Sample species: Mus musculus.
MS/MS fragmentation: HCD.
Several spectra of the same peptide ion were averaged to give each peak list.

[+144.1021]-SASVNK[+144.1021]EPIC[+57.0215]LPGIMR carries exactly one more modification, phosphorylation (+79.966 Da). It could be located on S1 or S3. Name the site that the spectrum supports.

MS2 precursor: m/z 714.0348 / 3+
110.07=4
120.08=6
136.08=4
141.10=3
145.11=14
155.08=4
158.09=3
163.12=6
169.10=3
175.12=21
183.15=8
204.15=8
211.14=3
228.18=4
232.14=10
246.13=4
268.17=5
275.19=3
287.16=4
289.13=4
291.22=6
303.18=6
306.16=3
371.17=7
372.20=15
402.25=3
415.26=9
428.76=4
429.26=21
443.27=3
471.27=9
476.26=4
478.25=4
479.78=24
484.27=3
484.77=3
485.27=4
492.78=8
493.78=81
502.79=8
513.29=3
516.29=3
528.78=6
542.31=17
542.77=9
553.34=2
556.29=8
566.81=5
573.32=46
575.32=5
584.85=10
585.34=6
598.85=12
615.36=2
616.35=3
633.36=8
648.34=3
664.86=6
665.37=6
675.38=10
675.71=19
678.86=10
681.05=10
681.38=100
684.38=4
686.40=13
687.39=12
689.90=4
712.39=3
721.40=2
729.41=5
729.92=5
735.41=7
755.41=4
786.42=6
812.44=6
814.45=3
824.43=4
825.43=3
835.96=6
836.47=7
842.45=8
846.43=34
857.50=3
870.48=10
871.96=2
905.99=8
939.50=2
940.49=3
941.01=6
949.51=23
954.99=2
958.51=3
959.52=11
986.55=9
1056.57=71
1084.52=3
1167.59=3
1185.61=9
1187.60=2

b1 at 232.14, b2 at 303.18 and y15^2 at 954.99 will fit S3 but will not fit S1. [+144.1021]-SAS[+79.9663]VNK[+144.1021]EPIC[+57.0215]LPGIMR, modified at S3.

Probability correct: 99%
Identified fragments:
- 145.11: cleaved tag
- 155.08: internal PG
- 158.09: y1-NH3
- 175.12: y1
- 183.15: internal PI-CO
- 204.15: a1
- 211.14: internal PI
- 232.14: b1
- 268.17: internal LPG
- 275.19: a2
- 287.16: y5^2
- 289.13: y2-NH3
- 303.18: b2
- 306.16: y2
- 371.17: internal PIC[+57.0215]
- 372.20: b3-H3PO4
- 402.25: internal K[+144.1021]E
- 429.26: b6-H3PO4^2
- 471.27: b4-H3PO4
- 476.26: y4
- 478.25: b6^2
- 493.78: b7-H3PO4^2
- 516.29: internal NK[+144.1021]E
- 528.78: y9^2
- 542.31: b8-H3PO4^2
- 542.77: b7^2
- 556.29: y5-NH3
- 573.32: y5
- 598.85: b9-H3PO4^2
- 615.36: internal VNK[+144.1021]E
- 678.86: b10-H3PO4^2
- 681.38: precursor-H3PO4^3
- 686.40: y6
- 729.41: y11^2
- 729.92: y11^2+i
- 735.41: b11-H3PO4^2
- 786.42: y12^2
- 812.44: b13-H3PO4^2
- 835.96: y13^2
- 836.47: y13^2+i
- 846.43: y7
- 857.50: b6-H3PO4
- 870.48: y14-H3PO4^2
- 905.99: y15-H3PO4^2
- 954.99: y15^2
- 959.52: y8
- 986.55: b7-H3PO4
- 1056.57: y9
- 1084.52: b7
- 1167.59: y10-H2O
- 1185.61: y10